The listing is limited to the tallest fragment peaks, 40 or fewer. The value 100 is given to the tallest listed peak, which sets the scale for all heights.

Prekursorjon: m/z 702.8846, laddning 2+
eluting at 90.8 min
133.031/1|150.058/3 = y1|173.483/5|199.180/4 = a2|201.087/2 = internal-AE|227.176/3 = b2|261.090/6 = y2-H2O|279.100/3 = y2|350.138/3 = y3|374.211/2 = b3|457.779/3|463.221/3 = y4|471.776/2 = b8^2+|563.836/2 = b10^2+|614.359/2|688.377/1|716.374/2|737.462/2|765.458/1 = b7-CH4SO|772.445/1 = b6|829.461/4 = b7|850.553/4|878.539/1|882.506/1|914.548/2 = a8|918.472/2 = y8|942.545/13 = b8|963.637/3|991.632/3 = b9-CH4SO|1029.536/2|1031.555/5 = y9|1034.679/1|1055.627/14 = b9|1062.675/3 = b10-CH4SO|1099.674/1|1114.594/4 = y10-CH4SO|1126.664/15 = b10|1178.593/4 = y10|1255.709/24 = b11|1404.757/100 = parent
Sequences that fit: {"LLM(ox)IERGILAEM": "99%"}
Mods: oxidation on M3
Theoretical neutral mass: 1403.7516 Da
Explained intensity: 89%
Observed mass: 1403.755 Da
Residues whose order the peaks leave open: E5-R6

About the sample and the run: The biological source of the sample is Homo sapiens. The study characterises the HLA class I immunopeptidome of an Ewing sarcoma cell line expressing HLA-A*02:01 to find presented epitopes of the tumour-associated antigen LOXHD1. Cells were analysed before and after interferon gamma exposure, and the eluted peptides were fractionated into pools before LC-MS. The sample: run type: fraction series; strain: SK-N-MC expressing HLA-A*02:01; material: cells; health: Ewing sarcoma; treatment: untreated; extract: HLA class I peptides (bb7.2 immunoprecipitation); fraction: 5. Protease digestion: not performed. These spectra were measured on Orbitrap Fusion.